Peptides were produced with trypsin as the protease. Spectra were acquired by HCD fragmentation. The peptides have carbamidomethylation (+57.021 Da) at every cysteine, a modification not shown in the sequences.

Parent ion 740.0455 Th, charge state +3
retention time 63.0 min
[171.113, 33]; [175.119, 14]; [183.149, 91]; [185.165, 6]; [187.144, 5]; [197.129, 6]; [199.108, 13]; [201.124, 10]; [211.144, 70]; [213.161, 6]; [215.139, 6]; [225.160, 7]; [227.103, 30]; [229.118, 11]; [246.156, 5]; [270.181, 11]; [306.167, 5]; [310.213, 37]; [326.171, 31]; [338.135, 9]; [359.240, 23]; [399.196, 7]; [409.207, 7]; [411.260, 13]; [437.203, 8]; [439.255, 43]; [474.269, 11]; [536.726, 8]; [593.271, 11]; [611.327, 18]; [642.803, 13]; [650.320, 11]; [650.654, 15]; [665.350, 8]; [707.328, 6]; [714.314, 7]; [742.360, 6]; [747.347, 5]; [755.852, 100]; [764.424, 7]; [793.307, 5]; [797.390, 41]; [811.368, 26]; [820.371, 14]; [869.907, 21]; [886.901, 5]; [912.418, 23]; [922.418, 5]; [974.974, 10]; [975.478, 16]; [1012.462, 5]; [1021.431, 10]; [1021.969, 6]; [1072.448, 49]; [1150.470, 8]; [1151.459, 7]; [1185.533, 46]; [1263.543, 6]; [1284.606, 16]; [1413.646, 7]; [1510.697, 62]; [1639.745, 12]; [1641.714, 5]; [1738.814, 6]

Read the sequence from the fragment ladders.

Precursor m/z 740.0455 at 3+ works out to 2217.115 Da neutral mass.

y series read C-terminus first; origin at water plus a proton (19.018):
y1 175.119: +156.101 = R
y2 246.156: +71.037 = A
y3 359.240: +113.084 = L/I
y4 474.269: +115.029 = D
y5 611.327: +137.058 = H
y? 797.390: +186.063 = tentatively W, or A + D, or E + G, order unknown
y? 912.418: +115.028 = D
y? 1072.448: +160.030 = C(+57.02)
y? 1185.533: +113.085 = L/I
y? 1284.606: +99.073 = V
y? 1413.646: +129.040 = E
y? 1510.697: +97.051 = P
y? 1639.745: +129.048 = E
y? 1738.814: +99.069 = V
Last y -> MH+ (whole peptide): 479.31 = a stretch of undetermined residues

We read the b series from the N-terminus, starting from a proton (1.007):
b2 171.113: +170.106 = tentatively A + V, or G + L/I, order unknown
b3 270.181: +99.068 = V

Given the precursor mass, the b ion at 270.181 and the y ion at 1738.814 break bonds that are 210.13 apart: tentatively L/I + P, order unknown

Result: [170.106 Da]V[210.13 Da]VEPEVLCD[186.063 Da]HDLAR, incomplete where a mass is shown. Any L could be I.

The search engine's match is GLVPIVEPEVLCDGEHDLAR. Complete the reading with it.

- GL: calculated 170.106, observed 170.106
- PI: calculated 210.137, observed 210.13
- GE: calculated 186.064, observed 186.063
Peptide mass: 2217.110 Da (calculated).

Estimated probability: 0.99
Fragment assignments:
| m/z | ion |
|---|---|
| 755.852 | y13^2 |
| 183.149 | PI-CO internal |
| 211.144 | PI internal |
| 1510.697 | y13 |
| 1072.448 | y9 |
| 1185.533 | y10 |
| 439.255 | PIVE internal |
| 797.390 | y7 |
| 310.213 | LVP internal |
| 171.113 | b2 |
| 326.171 | VEP internal |
| 227.103 | EP internal |
| 811.368 | y14-H2O^2 |
| 359.240 | y3 |
| 912.418 | y8 |
| 869.907 | y15^2 |
| 611.327 | y5 |
| 975.478 | y17^2+i |
| 1284.606 | y11 |
| 650.654 | y17^3+i |
| 175.119 | y1 |
| 820.371 | y14^2 |
| 642.803 | y11^2 |
| 199.108 | EP-CO internal |
| 1639.745 | y14 |
| 650.320 | y17^3 |
| 270.181 | b3 |
| 474.269 | y4 |
| 229.118 | VE internal |
| 593.271 | y10^2 |
| 974.974 | y17^2 |
| 201.124 | VE-CO internal |
| 665.350 | PIVEPE internal |
| 536.726 | y9^2 |
| 714.314 | PEVLCD internal |
| 1413.646 | y12 |
| 399.196 | y7^2 |
| 185.165 | LV-CO internal |
| 1738.814 | y15 |
| 707.328 | y12^2 |
| 197.129 | VP internal |
| 213.161 | LV internal |
| 246.156 | y2 |
| 306.167 | y5^2 |